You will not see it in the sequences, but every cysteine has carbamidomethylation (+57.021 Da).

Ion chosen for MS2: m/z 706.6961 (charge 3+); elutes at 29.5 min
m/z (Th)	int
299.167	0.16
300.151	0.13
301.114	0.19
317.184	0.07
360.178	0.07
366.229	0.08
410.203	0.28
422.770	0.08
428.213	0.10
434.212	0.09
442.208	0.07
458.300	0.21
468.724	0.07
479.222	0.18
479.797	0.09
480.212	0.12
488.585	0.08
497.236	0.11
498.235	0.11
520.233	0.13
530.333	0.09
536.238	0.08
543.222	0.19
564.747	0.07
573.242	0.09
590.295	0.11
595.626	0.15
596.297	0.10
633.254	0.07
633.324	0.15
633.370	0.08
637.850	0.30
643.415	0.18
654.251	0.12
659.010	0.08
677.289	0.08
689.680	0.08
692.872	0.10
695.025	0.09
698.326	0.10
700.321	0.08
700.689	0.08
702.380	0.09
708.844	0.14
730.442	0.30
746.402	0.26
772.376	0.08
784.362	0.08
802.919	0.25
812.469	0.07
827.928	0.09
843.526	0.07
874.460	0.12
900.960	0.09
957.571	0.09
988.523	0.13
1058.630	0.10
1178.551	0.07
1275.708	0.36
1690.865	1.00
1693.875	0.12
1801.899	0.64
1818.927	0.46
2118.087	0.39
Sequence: EGLQSSNQSETGGLSGKPLTK
Assignment confidence: good, 90%
Mods: none
Chemical formula: C87H148N26O35
Theoretical neutral mass: 2117.0600 Da
Explained intensity: 43%
From protein: Dihydroorotate dehydrogenase (quinone) (pyrD, A5FHT2)
Position in protein: 257-277
Interpreted peaks: b3+ = 300.15; b4-H2O+ = 410.20; b4+ = 428.21; y4+ = 458.30; b5-H2O+ = 497.24; y13++ = 637.85; y6+ = 643.42; y14-H2O++ = 692.87; prec-H2O+++ = 700.69; y7+ = 730.44; y8+ = 843.53; y18-H2O++ = 900.96; y10+ = 957.57; y11+ = 1058.63; y17+ = 1690.87; y18-NH3+ = 1801.90; y18+ = 1818.93

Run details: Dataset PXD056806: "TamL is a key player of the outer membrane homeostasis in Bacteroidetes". The material is from Flavobacterium johnsoniae. Recorded for this sample: medium: CYE medium. Proteins were proteolysed with trypsin. What were the spectra measured on? timsTOF Pro.